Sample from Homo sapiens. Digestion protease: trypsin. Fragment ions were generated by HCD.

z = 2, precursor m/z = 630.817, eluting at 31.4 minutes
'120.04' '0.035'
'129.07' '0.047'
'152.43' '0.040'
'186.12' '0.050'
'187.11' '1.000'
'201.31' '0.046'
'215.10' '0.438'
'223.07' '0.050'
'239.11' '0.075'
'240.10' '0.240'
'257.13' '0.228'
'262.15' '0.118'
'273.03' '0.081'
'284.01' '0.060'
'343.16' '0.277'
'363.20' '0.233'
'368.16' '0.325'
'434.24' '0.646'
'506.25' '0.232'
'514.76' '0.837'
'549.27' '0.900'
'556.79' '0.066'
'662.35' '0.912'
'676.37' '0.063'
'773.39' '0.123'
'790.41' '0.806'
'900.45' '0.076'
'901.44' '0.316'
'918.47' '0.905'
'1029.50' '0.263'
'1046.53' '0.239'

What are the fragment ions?
m/z 187.11: a2
m/z 662.35: y6
m/z 918.47: y8
m/z 549.27: y5
m/z 514.76: y9-H2O^2+
m/z 790.41: y7
m/z 434.24: y4
m/z 215.10: b2
m/z 901.44: y8-NH3
m/z 343.16: b3
m/z 1029.50: y9-NH3
m/z 1046.53: y9
m/z 363.20: y3
m/z 257.13: internal QQ
m/z 773.39: y7-NH3
m/z 262.15: y2
m/z 900.45: y8-H2O

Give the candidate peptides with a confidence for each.
1. N(deam)VQQQLDATSR (confidence 99%)